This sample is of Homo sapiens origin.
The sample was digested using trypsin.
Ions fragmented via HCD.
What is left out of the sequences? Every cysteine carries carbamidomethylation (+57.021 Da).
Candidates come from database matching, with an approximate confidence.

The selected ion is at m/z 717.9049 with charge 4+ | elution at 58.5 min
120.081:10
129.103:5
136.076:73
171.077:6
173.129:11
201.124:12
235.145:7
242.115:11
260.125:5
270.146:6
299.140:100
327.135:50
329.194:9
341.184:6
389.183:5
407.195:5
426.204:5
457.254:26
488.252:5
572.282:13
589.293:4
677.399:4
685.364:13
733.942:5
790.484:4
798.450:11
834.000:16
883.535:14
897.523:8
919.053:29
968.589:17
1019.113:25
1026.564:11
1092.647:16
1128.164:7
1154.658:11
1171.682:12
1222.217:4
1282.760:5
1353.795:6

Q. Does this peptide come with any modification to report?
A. None to report.

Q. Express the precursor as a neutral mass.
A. 2867.590 Da [(m/z − 1.00728) × 4].

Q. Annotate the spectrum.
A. 329.19 -> y3 +PGR; 457.25 -> y4 +Q; 572.28 -> y5 +D; 685.36 -> y6 +L; 798.45 -> y7 +L; 897.52 -> y8 +V; 1026.56 -> y9 +E; 1154.66 -> y10 +K; 1282.76 -> y11 +K; 1353.80 -> y12 +A; 677.40 -> y12²⁺; 733.94 -> y13²⁺ +I; 790.48 -> y14²⁺ +I; 834.00 -> y15²⁺ +S; 883.54 -> y16²⁺ +V; 919.05 -> y17²⁺ +A; 968.59 -> y18²⁺ +V; 1019.11 -> y19²⁺ +T; 1092.65 -> y20²⁺ +F; 1128.16 -> y21²⁺ +A; 1171.68 -> y22²⁺ +S; 327.14 -> b2 +YY; 426.20 -> b3 +V; 299.14 -> a2; 173.13 -> internal VT-CO; 201.12 -> internal VT; 242.12 -> internal TSA-H2O; 260.13 -> internal TSA; 407.20 -> internal TSAF; 120.08 -> F immonium; 136.08 -> Y immonium

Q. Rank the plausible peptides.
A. YYVTSAFTVAVSIIAKKEVLLDQPGR (0.99)

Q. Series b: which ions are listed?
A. b2 and b3.

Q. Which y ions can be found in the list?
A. y3, y4, y5, y6, y7, y8, y9, y10, y11, y12, y13, y14, y15, y16, y17, y18, y19, y20, y21 and y22.